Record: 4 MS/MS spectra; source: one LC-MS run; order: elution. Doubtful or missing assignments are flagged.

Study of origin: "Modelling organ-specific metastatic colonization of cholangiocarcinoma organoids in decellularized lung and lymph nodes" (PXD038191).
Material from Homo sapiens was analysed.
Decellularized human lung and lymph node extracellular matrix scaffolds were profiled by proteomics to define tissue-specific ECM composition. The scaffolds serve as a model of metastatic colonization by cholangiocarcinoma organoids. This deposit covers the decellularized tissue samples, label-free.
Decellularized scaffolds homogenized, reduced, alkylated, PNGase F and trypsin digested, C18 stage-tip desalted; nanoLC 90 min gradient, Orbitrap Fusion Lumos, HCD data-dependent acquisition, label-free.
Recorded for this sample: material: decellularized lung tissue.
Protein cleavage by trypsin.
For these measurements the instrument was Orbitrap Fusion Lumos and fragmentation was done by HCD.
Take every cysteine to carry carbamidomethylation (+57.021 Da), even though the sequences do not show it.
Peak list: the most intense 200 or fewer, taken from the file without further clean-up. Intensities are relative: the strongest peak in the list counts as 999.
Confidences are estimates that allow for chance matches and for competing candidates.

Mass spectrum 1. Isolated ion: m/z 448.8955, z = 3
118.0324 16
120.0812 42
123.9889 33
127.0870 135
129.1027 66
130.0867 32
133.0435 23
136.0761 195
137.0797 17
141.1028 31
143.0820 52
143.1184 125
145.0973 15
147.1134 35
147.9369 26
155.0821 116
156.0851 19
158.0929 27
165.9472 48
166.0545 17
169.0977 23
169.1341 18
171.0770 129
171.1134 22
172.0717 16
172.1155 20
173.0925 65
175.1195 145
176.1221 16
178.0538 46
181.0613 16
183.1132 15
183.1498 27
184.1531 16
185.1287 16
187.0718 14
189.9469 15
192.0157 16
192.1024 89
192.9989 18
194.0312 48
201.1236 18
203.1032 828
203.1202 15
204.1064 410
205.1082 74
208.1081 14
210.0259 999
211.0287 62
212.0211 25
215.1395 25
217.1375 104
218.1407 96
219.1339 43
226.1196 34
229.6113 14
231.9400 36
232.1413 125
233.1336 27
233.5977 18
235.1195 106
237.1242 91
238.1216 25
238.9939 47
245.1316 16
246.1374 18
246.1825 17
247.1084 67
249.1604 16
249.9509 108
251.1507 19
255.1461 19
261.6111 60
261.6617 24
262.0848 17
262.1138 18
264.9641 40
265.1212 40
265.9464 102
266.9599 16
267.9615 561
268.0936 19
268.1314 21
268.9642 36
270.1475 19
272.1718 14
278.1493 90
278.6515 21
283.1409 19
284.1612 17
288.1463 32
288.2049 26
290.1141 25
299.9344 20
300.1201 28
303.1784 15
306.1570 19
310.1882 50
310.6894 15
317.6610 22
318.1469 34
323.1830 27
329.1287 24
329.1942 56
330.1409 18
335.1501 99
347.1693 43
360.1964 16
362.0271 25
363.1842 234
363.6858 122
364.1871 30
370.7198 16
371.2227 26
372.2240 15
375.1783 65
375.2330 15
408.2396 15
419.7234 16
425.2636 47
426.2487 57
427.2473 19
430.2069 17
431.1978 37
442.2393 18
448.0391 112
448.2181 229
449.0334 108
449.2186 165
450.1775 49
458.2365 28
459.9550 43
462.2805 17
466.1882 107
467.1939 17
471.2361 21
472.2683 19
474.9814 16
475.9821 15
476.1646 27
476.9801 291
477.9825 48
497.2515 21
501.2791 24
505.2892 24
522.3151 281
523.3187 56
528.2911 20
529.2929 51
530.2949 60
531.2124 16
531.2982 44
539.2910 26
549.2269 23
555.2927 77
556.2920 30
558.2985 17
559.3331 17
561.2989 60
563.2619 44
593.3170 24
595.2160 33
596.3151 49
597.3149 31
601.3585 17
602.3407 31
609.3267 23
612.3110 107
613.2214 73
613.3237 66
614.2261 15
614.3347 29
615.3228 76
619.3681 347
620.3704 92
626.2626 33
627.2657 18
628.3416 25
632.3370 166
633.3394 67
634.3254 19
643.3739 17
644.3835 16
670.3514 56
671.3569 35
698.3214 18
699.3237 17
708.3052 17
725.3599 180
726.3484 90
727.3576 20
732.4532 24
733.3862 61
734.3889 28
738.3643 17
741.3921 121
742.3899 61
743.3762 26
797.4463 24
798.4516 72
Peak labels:
m/z 619.37: y5
m/z 522.32: y4
m/z 175.12: y1
m/z 466.19: b4
m/z 235.12: b2
m/z 620.37: y5 isotope
m/z 613.22: b5
m/z 523.32: y4 isotope
m/z 310.19: y5++
m/z 425.26: y3
m/z 595.22: b5-H2O
m/z 288.15: b3-H2O
m/z 602.34: y5-NH3
m/z 158.09: y1-NH3
m/z 288.20: y2
m/z 732.45: y6
m/z 261.66: y4++
m/z 505.29: y4-NH3
m/z 133.04: C(cam) immonium
m/z 549.23: b5-CH4SO
m/z 306.16: b3
m/z 233.60: b4++
m/z 467.19: b4 isotope
m/z 176.12: y1 isotope
m/z 408.24: y3-NH3
m/z 614.23: b5 isotope
m/z 310.69: y5++ isotope
Peptide call: HPACM[Oxidation]LPPHLR
Confidence: 99%

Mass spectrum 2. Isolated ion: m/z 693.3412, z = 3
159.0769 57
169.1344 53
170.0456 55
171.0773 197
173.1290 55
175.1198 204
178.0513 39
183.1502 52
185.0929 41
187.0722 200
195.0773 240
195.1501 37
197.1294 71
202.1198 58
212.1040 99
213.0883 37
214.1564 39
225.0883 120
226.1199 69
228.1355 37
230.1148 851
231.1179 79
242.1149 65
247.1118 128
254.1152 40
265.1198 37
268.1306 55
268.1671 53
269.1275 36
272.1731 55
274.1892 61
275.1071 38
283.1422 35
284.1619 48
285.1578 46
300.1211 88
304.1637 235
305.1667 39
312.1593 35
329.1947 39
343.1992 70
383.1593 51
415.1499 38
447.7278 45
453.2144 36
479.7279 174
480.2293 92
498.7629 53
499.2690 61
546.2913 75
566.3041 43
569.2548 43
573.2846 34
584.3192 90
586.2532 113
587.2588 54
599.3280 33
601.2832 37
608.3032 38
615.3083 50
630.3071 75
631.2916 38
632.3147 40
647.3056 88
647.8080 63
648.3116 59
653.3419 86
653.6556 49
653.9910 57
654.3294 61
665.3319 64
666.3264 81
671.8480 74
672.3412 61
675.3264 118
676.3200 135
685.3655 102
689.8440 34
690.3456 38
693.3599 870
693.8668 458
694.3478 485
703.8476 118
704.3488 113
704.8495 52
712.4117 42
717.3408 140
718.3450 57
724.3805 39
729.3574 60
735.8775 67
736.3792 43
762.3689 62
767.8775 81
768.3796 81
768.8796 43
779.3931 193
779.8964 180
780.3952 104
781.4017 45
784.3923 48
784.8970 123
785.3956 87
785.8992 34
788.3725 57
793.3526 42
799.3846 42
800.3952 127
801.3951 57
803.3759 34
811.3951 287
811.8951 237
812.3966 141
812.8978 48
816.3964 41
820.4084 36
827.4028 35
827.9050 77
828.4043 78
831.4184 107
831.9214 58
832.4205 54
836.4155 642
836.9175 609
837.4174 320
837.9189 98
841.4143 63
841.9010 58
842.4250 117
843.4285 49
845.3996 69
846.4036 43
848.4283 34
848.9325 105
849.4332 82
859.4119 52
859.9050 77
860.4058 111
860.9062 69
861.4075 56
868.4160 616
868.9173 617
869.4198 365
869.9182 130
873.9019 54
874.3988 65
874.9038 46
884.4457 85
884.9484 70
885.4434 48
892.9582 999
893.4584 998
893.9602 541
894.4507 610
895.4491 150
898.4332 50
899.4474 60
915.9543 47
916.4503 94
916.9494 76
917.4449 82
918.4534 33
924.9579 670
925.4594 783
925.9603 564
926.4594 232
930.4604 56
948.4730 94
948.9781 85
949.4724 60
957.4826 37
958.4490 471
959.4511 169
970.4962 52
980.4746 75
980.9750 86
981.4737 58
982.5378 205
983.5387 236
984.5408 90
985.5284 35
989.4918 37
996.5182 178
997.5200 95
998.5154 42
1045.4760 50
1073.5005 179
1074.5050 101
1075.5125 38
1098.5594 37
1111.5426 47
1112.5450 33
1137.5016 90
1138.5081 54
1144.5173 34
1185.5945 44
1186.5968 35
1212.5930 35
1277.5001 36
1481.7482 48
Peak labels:
m/z 892.96: y15-CH4SO++
m/z 893.46: y15-CH4SO++ isotope
m/z 230.11: b2
m/z 925.46: y15++ isotope
m/z 924.96: y15++
m/z 836.42: y14-CH4SO++
m/z 868.92: y14++ isotope
m/z 868.42: y14++
m/z 836.92: y14-CH4SO++ isotope
m/z 925.96: y15++ 2nd isotope
m/z 893.96: y15-CH4SO++ 2nd isotope
m/z 869.42: y14++ 2nd isotope
m/z 837.42: y14-CH4SO++ 2nd isotope
m/z 811.40: y13++
m/z 811.90: y13++ isotope
m/z 304.16: y2
m/z 926.46: y15++ 3rd isotope
m/z 175.12: y1
m/z 779.39: y13-CH4SO++
m/z 779.90: y13-CH4SO++ isotope
m/z 1073.50: y9-CH4SO
m/z 812.40: y13++ 2nd isotope
m/z 869.92: y14++ 3rd isotope
m/z 703.85: y11++
m/z 704.35: y11++ isotope
m/z 860.41: y14-NH3++ isotope
m/z 780.40: y13-CH4SO++ 2nd isotope
m/z 1074.51: y9-CH4SO isotope
m/z 212.10: b2-H2O
m/z 837.92: y14-CH4SO++ 3rd isotope
m/z 916.45: y15-NH3++
m/z 1137.50: y9
m/z 647.31: y10++
m/z 980.98: y16-NH3++ isotope
m/z 917.44: y15-NH3++ 2nd isotope
m/z 768.38: y12++ isotope
m/z 767.88: y12++
m/z 231.12: b2 isotope
m/z 859.91: y14-NH3++
m/z 916.95: y15-NH3++ isotope
m/z 980.47: y16-NH3++
m/z 546.29: y4
m/z 671.85: y11-CH4SO++
m/z 343.20: b3
m/z 860.91: y14-NH3++ 2nd isotope
m/z 735.88: y12-CH4SO++
m/z 647.81: y10++ isotope
m/z 762.37: y6
m/z 672.34: b6
m/z 648.31: y10++ 2nd isotope
m/z 202.12: a2
m/z 981.47: y16-NH3++ 2nd isotope
m/z 861.41: y14-NH3++ 3rd isotope
m/z 1138.51: y9 isotope
m/z 859.41: y14-H2O++
m/z 704.85: y11++ 2nd isotope
m/z 615.31: y10-CH4SO++
m/z 812.90: y13++ 3rd isotope
m/z 915.95: y15-H2O++
m/z 569.25: y9++
m/z 736.38: y12-CH4SO++ isotope
m/z 768.88: y12++ 2nd isotope
m/z 305.17: y2 isotope
m/z 1075.51: y9-CH4SO 2nd isotope
m/z 213.09: b2-NH3
Peptide call: TQINSQLRPMM[Oxidation]SELEER
Confidence: 50%
Also possible: TQINSQLRPM[Oxidation]MSELEER (confidence 45%)
Too few site-determining ions to place the modification firmly.

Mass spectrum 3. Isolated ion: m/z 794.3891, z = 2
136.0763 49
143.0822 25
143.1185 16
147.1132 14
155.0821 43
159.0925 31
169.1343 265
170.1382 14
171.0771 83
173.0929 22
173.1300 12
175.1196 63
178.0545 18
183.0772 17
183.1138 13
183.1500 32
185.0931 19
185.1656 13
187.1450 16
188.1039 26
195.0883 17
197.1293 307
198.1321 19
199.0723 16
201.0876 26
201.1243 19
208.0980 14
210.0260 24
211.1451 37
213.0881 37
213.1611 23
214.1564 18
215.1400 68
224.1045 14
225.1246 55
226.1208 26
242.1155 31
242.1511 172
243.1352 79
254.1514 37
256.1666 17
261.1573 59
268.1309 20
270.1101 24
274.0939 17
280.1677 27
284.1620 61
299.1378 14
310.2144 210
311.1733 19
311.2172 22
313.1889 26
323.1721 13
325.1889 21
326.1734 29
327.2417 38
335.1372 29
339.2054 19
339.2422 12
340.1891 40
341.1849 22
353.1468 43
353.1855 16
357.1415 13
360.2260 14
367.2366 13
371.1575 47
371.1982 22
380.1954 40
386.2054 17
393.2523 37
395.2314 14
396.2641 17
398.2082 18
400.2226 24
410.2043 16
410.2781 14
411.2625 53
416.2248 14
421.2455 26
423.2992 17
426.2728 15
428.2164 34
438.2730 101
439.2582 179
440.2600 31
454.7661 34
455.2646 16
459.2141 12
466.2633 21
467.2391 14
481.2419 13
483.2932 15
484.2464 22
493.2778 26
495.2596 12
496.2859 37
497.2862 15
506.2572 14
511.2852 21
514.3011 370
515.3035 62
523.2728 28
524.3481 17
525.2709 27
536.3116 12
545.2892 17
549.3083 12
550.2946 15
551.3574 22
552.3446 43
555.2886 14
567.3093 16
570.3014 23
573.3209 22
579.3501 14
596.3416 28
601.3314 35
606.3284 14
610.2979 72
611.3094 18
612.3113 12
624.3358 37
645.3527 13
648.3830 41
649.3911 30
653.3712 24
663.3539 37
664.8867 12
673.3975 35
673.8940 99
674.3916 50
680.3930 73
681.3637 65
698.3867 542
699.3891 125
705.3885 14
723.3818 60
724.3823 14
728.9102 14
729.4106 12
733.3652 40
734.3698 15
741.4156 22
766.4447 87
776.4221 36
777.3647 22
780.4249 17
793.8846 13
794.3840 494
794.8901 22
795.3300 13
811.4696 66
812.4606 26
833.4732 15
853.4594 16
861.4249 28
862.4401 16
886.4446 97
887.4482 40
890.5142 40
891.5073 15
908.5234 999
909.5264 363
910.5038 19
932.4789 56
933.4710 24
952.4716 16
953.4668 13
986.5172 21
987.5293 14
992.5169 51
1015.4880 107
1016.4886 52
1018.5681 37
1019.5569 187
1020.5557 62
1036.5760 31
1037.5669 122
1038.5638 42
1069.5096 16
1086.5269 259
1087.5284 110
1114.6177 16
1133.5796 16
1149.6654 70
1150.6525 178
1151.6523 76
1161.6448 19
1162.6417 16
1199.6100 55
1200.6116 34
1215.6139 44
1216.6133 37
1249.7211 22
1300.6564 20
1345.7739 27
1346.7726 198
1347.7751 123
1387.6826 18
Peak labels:
m/z 794.38: parent++
m/z 1086.53: y9
m/z 1087.53: y9 isotope
m/z 1015.49: y8
m/z 886.44: y7
m/z 610.30: y5
m/z 175.12: y1
m/z 723.38: y6
m/z 1199.61: y10
m/z 1016.49: y8 isotope
m/z 136.08: Y immonium
m/z 371.16: b4-H2O
m/z 887.45: y7 isotope
m/z 1200.61: y10 isotope
m/z 201.09: b2
m/z 270.11: b3-H2O
m/z 794.89: parent++ isotope
m/z 484.25: b5-H2O
m/z 173.09: a2
m/z 1300.66: y11
m/z 1387.68: y12
m/z 183.08: b2-H2O
m/z 724.38: y6 isotope
Peptide call: EASTIAEYISGYQR
Confidence: 90%

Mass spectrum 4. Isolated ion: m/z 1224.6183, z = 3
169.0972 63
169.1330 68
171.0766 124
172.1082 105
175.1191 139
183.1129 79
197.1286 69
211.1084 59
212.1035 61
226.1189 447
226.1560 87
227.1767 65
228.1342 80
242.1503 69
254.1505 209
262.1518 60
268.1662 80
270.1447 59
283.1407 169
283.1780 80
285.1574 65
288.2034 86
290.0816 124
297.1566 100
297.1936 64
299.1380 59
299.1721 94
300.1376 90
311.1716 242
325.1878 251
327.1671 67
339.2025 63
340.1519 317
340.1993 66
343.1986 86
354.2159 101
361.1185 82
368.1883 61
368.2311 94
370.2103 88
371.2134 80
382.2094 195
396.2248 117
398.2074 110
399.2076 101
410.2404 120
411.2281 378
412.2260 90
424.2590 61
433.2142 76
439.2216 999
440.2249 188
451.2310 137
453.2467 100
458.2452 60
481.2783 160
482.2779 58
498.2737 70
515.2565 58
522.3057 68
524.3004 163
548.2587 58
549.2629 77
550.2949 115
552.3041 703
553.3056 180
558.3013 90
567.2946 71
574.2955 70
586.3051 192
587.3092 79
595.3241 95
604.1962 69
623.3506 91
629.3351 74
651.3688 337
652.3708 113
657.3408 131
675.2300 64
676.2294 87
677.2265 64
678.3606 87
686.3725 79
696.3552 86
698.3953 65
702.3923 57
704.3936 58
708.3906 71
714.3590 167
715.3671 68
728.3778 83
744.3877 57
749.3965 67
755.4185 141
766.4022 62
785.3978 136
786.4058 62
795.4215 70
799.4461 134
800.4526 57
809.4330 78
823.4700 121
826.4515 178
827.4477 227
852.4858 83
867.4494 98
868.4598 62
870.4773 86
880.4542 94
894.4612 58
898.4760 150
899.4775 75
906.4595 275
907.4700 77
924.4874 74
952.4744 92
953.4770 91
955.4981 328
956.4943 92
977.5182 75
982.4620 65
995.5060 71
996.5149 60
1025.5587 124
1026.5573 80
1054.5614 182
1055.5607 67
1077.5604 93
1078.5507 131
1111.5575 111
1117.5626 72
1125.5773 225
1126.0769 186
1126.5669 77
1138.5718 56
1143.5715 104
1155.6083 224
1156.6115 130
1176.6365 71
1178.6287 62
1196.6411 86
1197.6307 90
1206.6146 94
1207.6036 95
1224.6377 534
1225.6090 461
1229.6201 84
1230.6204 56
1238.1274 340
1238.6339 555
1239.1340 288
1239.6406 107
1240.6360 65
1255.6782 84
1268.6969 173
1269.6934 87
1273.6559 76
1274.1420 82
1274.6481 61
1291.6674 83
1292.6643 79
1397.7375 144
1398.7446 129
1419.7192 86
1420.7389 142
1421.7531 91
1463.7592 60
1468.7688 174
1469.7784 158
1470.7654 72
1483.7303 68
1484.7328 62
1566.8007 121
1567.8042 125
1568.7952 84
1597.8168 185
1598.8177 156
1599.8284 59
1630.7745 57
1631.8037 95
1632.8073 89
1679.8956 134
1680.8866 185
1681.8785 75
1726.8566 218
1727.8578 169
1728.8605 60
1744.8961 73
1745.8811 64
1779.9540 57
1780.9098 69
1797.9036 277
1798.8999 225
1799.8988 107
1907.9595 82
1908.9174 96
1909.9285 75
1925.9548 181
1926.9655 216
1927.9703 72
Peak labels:
m/z 439.22: b4
m/z 552.30: b5
m/z 1238.63: y24++ isotope
m/z 226.12: internal PQ
m/z 1238.13: y24++
m/z 651.37: b6
m/z 955.50: y9
m/z 340.15: b3
m/z 1239.13: y24++ 2nd isotope
m/z 1797.90: y17
m/z 906.46: b9-H2O
m/z 325.19: internal PQV
m/z 1125.58: y21++
m/z 1798.90: y17 isotope
m/z 1155.61: y11
m/z 1726.86: y16
m/z 1926.97: y18 isotope
m/z 440.22: b4 isotope
m/z 1126.08: y21++ isotope
m/z 1597.82: y15
m/z 1054.56: y10
m/z 1925.95: y18
m/z 553.31: b5 isotope
m/z 826.45: y8
m/z 1468.77: y14
m/z 1268.70: y12
m/z 1727.86: y16 isotope
m/z 1469.78: y14 isotope
m/z 1598.82: y15 isotope
m/z 1397.74: y13
m/z 755.42: y7
m/z 175.12: y1
m/z 451.23: internal PGAPQ
m/z 1156.61: y11 isotope
m/z 1398.74: y13 isotope
m/z 396.22: internal APQV
m/z 550.29: internal PGAPQV
m/z 652.37: b6 isotope
m/z 1239.64: y24++ 3rd isotope
m/z 1799.90: y17 2nd isotope
m/z 297.16: internal APQ
m/z 453.25: internal PQVQ
m/z 867.45: b8
m/z 1908.92: y18-NH3
m/z 299.17: internal VQA
m/z 956.49: y9 isotope
m/z 300.14: internal MAP
m/z 1269.69: y12 isotope
m/z 288.20: y2
m/z 1229.62: y24-NH3++
m/z 1907.96: y18-H2O
m/z 228.13: internal QV
m/z 183.11: a2
m/z 809.43: y8-NH3
m/z 907.47: b9-H2O isotope
m/z 1273.66: y25++
m/z 1909.93: y18-NH3 isotope
m/z 1927.97: y18 2nd isotope
m/z 995.51: b10
m/z 1780.91: y35++
m/z 1055.56: y10 isotope
m/z 698.40: y6
m/z 169.10: internal AP
m/z 868.46: b8 isotope
m/z 766.40: b7
m/z 1728.86: y16 2nd isotope
m/z 996.51: b10 isotope
m/z 211.11: b2
m/z 1599.83: y15 2nd isotope
m/z 1630.77: b17-NH3
m/z 1138.57: y11-NH3
Peptide call: [Gln->pyro-Glu]-QVEVIVDTGAMAPGAPQVQAEEAELTVEAGHTATLR
Confidence: 99%